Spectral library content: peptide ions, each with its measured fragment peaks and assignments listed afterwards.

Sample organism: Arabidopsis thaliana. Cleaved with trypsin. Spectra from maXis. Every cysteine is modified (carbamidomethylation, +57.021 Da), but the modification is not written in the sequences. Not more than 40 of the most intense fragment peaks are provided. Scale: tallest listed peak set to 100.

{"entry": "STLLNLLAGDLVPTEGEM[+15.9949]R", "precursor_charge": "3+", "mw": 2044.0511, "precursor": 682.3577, "moz": [284.161, 286.142, 297.151, 356.124, 369.738, 385.683, 418.182, 429.089, 436.708, 444.224, 468.222, 508.215, 550.356, 572.305, 602.384, 625.353, 637.256, 640.832, 642.382, 674.314, 679.356, 695.415, 710.433, 738.303, 738.431, 738.456, 755.466, 771.364, 778.375, 780.429, 792.466, 809.467, 811.472, 826.497, 835.359, 923.561, 981.522, 998.554, 1098.631, 1111.641], "abundance": [7, 7, 4, 4, 5, 4, 32, 5, 5, 6, 6, 5, 5, 4, 7, 7, 5, 5, 10, 4, 5, 4, 8, 18, 5, 5, 7, 48, 4, 5, 5, 5, 9, 7, 100, 5, 5, 19, 4, 9], "ann": ["b3-H2O", "", "", "", "", "", "y7 2+", "", "", "", "", "y4", "", "", "", "b6-NH3", "y5", "", "b6", "", "", "", "", "y6", "b7-NH3", "", "b7", "y7-CH4SO", "", "", "", "b8-NH3", "", "b8", "y7", "", "b10-NH3", "b10", "", "b11"]}
Conf.: 99%